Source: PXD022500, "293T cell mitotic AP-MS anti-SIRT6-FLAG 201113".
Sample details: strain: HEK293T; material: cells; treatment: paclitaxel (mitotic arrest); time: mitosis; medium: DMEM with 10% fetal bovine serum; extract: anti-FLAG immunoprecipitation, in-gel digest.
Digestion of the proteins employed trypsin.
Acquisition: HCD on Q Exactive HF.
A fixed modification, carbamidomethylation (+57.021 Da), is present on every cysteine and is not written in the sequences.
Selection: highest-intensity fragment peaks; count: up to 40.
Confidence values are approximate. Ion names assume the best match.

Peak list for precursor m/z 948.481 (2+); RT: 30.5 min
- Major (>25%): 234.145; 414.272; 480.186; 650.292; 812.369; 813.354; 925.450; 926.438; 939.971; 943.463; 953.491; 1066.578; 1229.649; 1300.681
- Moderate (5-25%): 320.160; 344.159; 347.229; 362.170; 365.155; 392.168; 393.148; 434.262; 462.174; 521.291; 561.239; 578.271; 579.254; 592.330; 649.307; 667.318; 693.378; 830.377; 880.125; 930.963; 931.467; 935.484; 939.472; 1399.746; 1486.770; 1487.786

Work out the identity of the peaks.
234.145 = y2 +SK | 347.229 = y3 +L | 434.262 = y4 +S | 521.291 = y5 +S | 592.330 = y6 +A | 693.378 = y7 +T | 953.491 = y9 +PY | 1066.578 = y10 +L | 1229.649 = y11 +Y | 1300.681 = y12 +A | 1399.746 = y13 +V | 1486.770 = y14 +S | 667.318 = b7 | 830.377 = b8 +Y | 943.463 = b9 +L | 935.484 = y9-H2O | 392.168 = b4-H2O | 393.148 = b4-NH3 | 480.186 = b5-NH3 | 578.271 = b6-H2O | 579.254 = b6-NH3 | 649.307 = b7-H2O | 650.292 = b7-NH3 | 812.369 = b8-H2O | 813.354 = b8-NH3 | 925.450 = b9-H2O | 926.438 = b9-NH3 | 939.472 = precursor-H2O 2+ | 939.971 = precursor-NH3 2+ | 344.159 = int. PYT-H2O | 362.170 = int. PYT | 1487.786 = y14 isotope

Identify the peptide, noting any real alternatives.
QGSHSVAYLPYTASSLSK (secure, 99%)

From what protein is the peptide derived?
TGF-beta-activated kinase 1 and MAP3K7-binding protein 3 (TAB3, Q8N5C8), residues 343 to 360.